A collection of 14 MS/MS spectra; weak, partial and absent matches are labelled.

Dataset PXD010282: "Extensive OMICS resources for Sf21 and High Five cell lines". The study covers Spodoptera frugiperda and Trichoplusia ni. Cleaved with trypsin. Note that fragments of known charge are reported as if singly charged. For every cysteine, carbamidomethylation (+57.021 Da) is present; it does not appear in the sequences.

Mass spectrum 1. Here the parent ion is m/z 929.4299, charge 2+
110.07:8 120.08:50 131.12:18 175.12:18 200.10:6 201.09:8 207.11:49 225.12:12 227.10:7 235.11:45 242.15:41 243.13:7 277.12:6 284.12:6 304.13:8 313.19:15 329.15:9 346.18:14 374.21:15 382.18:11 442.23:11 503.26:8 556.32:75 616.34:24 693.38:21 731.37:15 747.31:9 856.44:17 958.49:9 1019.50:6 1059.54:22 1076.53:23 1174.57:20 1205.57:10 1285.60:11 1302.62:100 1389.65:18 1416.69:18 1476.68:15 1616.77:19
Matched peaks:
m/z 175.12: y1 +R
m/z 346.18: y4 +GGG
m/z 556.32: y6 +PL
m/z 693.38: y7 +H
m/z 856.44: y8 +Y
m/z 1019.50: y9 +Y
m/z 1076.53: y10 +G
m/z 1205.57: y11 +E
m/z 1302.62: y12 +P
m/z 1389.65: y13 +S
m/z 1476.68: y14 +S
m/z 235.11: b2 +SF
m/z 382.18: b3 +F
m/z 1285.60: y12-NH3
m/z 207.11: a2
m/z 227.10: int. PE
m/z 284.12: int. PEG
m/z 747.31: int. PEGYYH
m/z 110.07: imm(H)
m/z 120.08: imm(F)
Top hit: SFFSSPEGYYHPLGGGR (firm)
Modifications: none
Precursor mass error: -1.6 ppm

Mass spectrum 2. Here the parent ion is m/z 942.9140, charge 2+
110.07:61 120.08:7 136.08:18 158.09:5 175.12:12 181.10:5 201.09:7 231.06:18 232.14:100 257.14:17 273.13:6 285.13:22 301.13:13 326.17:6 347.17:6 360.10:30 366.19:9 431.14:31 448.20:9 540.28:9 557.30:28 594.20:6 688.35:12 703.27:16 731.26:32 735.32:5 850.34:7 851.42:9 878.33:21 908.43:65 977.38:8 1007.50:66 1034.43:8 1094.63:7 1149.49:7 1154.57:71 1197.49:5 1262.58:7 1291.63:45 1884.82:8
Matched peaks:
m/z 175.12: y1 +R
m/z 232.14: y2 +G
m/z 347.17: y3 +D
m/z 557.30: y5 +PI
m/z 688.35: y6 +M
m/z 908.43: y8 +GY
m/z 1007.50: y9 +V
m/z 1154.57: y10 +F
m/z 1291.63: y11 +H
m/z 231.06: b2 +DD
m/z 360.10: b3 +E
m/z 431.14: b4 +A
m/z 594.20: b5 +Y
m/z 731.26: b6 +H
m/z 878.33: b7 +F
m/z 1197.49: b10 +VGY
m/z 158.09: y1-NH3
m/z 540.28: y5-NH3
m/z 703.27: a6
m/z 850.34: a7
m/z 1884.82: precursor
m/z 201.09: int. EA
m/z 257.14: int. HF-CO
m/z 273.13: int. YH-CO
m/z 285.13: int. HF
m/z 301.13: int. YH
m/z 326.17: int. PID
m/z 448.20: int. YHF
m/z 110.07: imm(H)
m/z 120.08: imm(F)
m/z 136.08: imm(Y)
Top hit: DDEAYHFVGYMPIDGR (firm)
Modifications: none
Precursor mass error: -0.7 ppm

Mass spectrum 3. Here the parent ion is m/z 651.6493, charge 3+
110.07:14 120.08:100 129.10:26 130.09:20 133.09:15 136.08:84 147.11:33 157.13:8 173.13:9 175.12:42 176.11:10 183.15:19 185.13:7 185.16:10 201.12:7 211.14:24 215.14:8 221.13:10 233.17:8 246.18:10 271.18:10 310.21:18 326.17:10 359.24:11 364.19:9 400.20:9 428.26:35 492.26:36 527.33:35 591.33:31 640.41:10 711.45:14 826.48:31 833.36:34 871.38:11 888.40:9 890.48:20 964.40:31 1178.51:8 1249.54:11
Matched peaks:
m/z 175.12: y1 +R
m/z 492.26: y4 +GM[Oxidation]L
m/z 591.33: y5 +V
m/z 890.48: y8 +DAL
m/z 400.20: b3 +VYH
m/z 833.36: b7
m/z 964.40: b8 +M
m/z 1178.51: b10 +VD
m/z 1249.54: b11 +A
m/z 271.18: y2-NH3
m/z 428.26: y4-CH4SO
m/z 527.33: y5-CH4SO
m/z 640.41: y6-CH4SO
m/z 711.45: y7-CH4SO
m/z 826.48: y8-CH4SO
m/z 157.13: int. AL-CO
m/z 185.13: int. AL
m/z 110.07: imm(H)
m/z 120.08: imm(F)
m/z 136.08: imm(Y)
Top hit: VYHGFDNMVDALVGM[Oxidation]LR (firm)
Modifications: oxidation on M15
Precursor mass error: -1.2 ppm

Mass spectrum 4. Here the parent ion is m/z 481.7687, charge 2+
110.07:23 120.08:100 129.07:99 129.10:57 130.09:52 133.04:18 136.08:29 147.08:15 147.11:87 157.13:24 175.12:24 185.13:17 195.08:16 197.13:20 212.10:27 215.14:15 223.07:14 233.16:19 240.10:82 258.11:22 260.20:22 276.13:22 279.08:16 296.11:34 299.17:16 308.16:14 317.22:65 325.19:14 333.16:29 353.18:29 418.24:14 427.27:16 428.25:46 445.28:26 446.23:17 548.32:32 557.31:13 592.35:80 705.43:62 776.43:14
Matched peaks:
m/z 147.11: y1 +K
m/z 260.20: y2 +I
m/z 317.22: y3 +G
m/z 445.28: y4 +Q
m/z 592.35: y5 +F
m/z 705.43: y6 +L
m/z 258.11: b2 +EQ
m/z 129.10: y1-H2O
m/z 130.09: y1-NH3
m/z 427.27: y4-H2O
m/z 428.25: y4-NH3
m/z 240.10: b2-H2O
m/z 353.18: b3-H2O
m/z 276.13: int. FQ
m/z 299.17: int. QGI
m/z 333.16: int. FQG
m/z 120.08: imm(F)
Top hit: EQLFQGIK (firm)
Modifications: none
Precursor mass error: -0.5 ppm

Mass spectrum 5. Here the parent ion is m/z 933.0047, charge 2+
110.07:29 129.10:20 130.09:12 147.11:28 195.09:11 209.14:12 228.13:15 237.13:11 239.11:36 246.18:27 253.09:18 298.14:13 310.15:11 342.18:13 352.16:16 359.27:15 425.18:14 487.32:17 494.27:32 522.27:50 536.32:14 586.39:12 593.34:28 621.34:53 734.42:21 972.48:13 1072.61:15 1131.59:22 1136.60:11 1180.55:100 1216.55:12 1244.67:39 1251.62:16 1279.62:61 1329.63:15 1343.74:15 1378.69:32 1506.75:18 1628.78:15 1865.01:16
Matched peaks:
m/z 147.11: y1 +K
m/z 246.18: y2 +V
m/z 359.27: y3 +I
m/z 487.32: y4 +Q
m/z 586.39: y5 +V
m/z 1131.59: y10
m/z 1244.67: y11 +L
m/z 1343.74: y12 +V
m/z 522.27: b5
m/z 621.34: b6 +V
m/z 734.42: b7 +L
m/z 1180.55: b11
m/z 1279.62: b12 +V
m/z 1378.69: b13 +V
m/z 1506.75: b14 +Q
m/z 130.09: y1-NH3
m/z 129.10: a2
m/z 494.27: a5
m/z 593.34: a6
m/z 1251.62: a12
m/z 1865.01: precursor
m/z 209.14: int. HV-CO
m/z 228.13: int. VQ
m/z 237.13: int. HV
m/z 253.09: int. DH
m/z 352.16: int. DHV
m/z 110.07: imm(H)
Top hit: VGIDHVLSDEDVVQIVK (firm)
Modifications: none
Precursor mass error: +0.4 ppm

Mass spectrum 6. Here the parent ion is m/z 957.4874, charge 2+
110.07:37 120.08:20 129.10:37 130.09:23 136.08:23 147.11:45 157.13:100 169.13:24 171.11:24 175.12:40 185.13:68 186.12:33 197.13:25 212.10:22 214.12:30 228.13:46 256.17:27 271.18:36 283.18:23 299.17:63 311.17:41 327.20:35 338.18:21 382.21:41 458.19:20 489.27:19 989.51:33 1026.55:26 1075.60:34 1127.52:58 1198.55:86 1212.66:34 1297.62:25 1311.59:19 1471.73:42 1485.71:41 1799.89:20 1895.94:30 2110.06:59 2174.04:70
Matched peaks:
m/z 147.11: y1 +K
m/z 1075.60: y10
m/z 1212.66: y11 +H
m/z 214.12: b2 +NV
m/z 458.19: b4 +DE
m/z 1311.59: b12
m/z 129.10: y1-H2O
m/z 130.09: y1-NH3
m/z 186.12: a2
m/z 110.07: imm(H)
Top hit: NVDEMLHTGSNILETLK (tentative); NVDEMIHTGSNILETLK (tentative)
I/L variants: identical fragment masses.

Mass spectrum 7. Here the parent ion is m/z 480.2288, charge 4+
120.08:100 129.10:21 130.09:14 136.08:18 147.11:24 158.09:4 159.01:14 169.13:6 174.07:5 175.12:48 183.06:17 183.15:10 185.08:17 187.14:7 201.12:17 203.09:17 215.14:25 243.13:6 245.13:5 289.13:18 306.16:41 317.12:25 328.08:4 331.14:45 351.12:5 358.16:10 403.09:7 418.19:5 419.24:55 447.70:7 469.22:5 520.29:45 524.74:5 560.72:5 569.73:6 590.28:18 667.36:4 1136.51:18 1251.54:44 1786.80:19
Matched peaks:
m/z 175.12: y1 +R
m/z 419.24: y3 +MI
m/z 520.29: y4 +T
m/z 667.36: y5 +F
m/z 1251.54: b12
m/z 158.09: y1-NH3
m/z 120.08: imm(F)
Top hit: AALDDIDDFTSSFTMIR (good)
Modifications: none
Precursor mass error: +1.8 ppm

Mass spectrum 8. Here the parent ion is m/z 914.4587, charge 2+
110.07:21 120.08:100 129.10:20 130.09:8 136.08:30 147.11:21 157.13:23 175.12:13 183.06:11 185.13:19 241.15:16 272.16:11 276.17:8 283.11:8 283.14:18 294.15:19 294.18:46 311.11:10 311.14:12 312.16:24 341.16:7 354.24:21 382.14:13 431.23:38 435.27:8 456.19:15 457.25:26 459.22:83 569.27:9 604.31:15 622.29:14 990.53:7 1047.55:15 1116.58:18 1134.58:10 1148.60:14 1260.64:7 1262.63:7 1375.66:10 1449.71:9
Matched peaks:
m/z 147.11: y1 +K
m/z 272.16: b3 +TGL
m/z 129.10: y1-H2O
m/z 130.09: y1-NH3
m/z 1375.66: y13-H2O
m/z 120.08: imm(F)
m/z 136.08: imm(Y)
Top hit: TGLYFIDNSLGTVDANK (tentative); KFVNPSHMRYHQQR (speculative)
More than one sequence is compatible with the scan.

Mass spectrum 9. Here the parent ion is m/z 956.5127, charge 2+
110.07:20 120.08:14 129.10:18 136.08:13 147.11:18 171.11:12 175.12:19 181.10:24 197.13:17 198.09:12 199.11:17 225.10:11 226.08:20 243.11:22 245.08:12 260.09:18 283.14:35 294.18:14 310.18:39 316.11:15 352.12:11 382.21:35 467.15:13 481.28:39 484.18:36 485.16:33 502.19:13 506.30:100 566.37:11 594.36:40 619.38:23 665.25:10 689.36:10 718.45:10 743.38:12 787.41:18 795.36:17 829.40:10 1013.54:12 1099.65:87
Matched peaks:
m/z 147.11: y1 +K
m/z 310.18: y2 +Y
m/z 506.30: y4 +PV
m/z 619.38: y5 +L
m/z 718.45: y6 +V
m/z 1099.65: y10
m/z 243.11: b2 +QN
m/z 502.19: b5 +SGD
m/z 129.10: y1-H2O
m/z 225.10: b2-H2O
m/z 226.08: b2-NH3
m/z 484.18: b5-H2O
m/z 485.16: b5-NH3
m/z 795.36: b8-H2O
m/z 171.11: int. PT-CO
m/z 181.10: int. PT-H2O
m/z 197.13: int. PV
m/z 199.11: int. PT
m/z 260.09: int. SGD
m/z 283.14: int. PGQ
m/z 382.21: int. PGQV
m/z 481.28: int. PGQVV
m/z 594.36: int. PGQVVL
m/z 136.08: imm(Y)
Top hit: QNSGDPTIPGQVVLPVYK (good)
Modifications: none
Precursor mass error: +0.4 ppm

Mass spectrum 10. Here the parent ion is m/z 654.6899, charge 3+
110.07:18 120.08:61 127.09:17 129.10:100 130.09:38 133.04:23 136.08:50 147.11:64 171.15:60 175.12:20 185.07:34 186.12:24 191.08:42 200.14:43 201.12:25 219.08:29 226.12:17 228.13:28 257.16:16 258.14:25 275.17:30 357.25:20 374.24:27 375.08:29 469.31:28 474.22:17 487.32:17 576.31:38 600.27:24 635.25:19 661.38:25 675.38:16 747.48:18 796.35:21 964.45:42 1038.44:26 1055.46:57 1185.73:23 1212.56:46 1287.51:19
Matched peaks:
m/z 147.11: y1 +K
m/z 275.17: y2 +Q
m/z 374.24: y3 +V
m/z 487.32: y4 +L
m/z 747.48: y6 +FL
m/z 1185.73: y10
m/z 219.08: b2 +M[Oxidation]A
m/z 129.10: y1-H2O
m/z 130.09: y1-NH3
m/z 257.16: y2-H2O
m/z 258.14: y2-NH3
m/z 469.31: y4-H2O
m/z 191.08: a2
m/z 120.08: imm(F)
Top hit: M[Oxidation]AGMQNKPEVLFLLVQK (fair); MAGM[Oxidation]QNKPEVLFLLVQK (speculative)
Positional isomers that this scan does not fully resolve.

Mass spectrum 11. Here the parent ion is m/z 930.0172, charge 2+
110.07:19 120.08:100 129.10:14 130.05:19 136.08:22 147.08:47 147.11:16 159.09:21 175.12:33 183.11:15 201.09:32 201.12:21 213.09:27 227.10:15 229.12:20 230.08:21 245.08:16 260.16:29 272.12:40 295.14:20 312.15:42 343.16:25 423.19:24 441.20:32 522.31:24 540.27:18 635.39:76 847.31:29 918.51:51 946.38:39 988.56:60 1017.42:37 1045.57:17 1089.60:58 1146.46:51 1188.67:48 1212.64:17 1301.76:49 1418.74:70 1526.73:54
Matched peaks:
m/z 175.12: y1 +R
m/z 988.56: y8
m/z 1089.60: y9 +T
m/z 1188.67: y10 +V
m/z 1301.76: y11 +L
m/z 245.08: b2 +ED
m/z 441.20: b4-H2O
m/z 540.27: b5-H2O
m/z 120.08: imm(F)
Top hit: EDLTVLVTPQSQLLFR (good)
Modifications: none
Precursor mass error: -0.1 ppm

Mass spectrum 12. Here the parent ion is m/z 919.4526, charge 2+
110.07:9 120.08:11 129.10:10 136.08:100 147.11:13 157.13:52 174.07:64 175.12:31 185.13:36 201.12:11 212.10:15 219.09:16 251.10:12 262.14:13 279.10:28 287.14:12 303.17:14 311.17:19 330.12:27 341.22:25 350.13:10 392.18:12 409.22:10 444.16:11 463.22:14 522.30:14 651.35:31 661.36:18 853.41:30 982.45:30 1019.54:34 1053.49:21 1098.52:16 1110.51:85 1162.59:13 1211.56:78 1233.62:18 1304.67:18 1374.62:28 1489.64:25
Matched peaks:
m/z 175.12: y1 +R
m/z 1162.59: y11
m/z 1233.62: y12 +A
m/z 1304.67: y13 +A
Top hit: VMGM[Oxidation]VAACGLASTVLADR (tentative); VM[Oxidation]GMVAACGLASTVLADR (speculative)
Positional isomers that this scan does not fully resolve.

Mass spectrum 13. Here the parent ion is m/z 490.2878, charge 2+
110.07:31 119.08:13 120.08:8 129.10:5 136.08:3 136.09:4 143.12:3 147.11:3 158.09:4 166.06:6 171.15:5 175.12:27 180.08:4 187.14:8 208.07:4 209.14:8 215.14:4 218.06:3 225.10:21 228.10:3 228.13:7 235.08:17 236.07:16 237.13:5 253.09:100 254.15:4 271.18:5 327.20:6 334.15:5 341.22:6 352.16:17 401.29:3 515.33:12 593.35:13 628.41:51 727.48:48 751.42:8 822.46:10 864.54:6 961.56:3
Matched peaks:
m/z 175.12: y1 +R
m/z 401.29: y3 +LL
m/z 515.33: y4 +N
m/z 628.41: y5 +L
m/z 727.48: y6 +V
m/z 864.54: y7 +H
m/z 253.09: b2 +DH
m/z 352.16: b3 +V
m/z 158.09: y1-NH3
m/z 271.18: y2-NH3
m/z 235.08: b2-H2O
m/z 334.15: b3-H2O
m/z 225.10: a2
m/z 209.14: int. HV-CO
m/z 228.13: int. LN
m/z 237.13: int. HV
m/z 327.20: int. VLN
m/z 341.22: int. LNL
m/z 110.07: imm(H)
Top hit: DHVLNLLR (firm)
Modifications: none
Precursor mass error: -0.0 ppm

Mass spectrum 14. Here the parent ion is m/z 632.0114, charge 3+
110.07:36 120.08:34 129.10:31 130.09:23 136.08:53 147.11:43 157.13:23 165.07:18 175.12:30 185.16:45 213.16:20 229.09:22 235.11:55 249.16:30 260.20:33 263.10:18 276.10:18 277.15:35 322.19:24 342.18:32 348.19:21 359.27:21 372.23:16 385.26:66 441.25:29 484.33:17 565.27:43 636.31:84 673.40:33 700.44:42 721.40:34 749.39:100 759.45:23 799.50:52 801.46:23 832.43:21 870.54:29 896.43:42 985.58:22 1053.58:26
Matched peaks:
m/z 147.11: y1 +K
m/z 260.20: y2 +L
m/z 359.27: y3 +V
m/z 700.44: y6 +NNL
m/z 799.50: y7 +V
m/z 870.54: y8 +A
m/z 322.19: b3 +AIH
m/z 565.27: b5 +QD
m/z 636.31: b6 +A
m/z 749.39: b7 +L
m/z 896.43: b8 +M[Oxidation]
m/z 129.10: y1-H2O
m/z 130.09: y1-NH3
m/z 832.43: b8-CH4SO
m/z 157.13: a2
m/z 721.40: a7
m/z 185.16: int. LV-CO
m/z 213.16: int. LV
m/z 229.09: int. NN
m/z 276.10: int. M[Oxidation]Q
m/z 342.18: int. NNL
m/z 441.25: int. VNNL
m/z 110.07: imm(H)
Top hit: AIHQDALM[Oxidation]QAVNNLVLK (firm)
Modifications: oxidation on M8
Precursor mass error: -1.0 ppm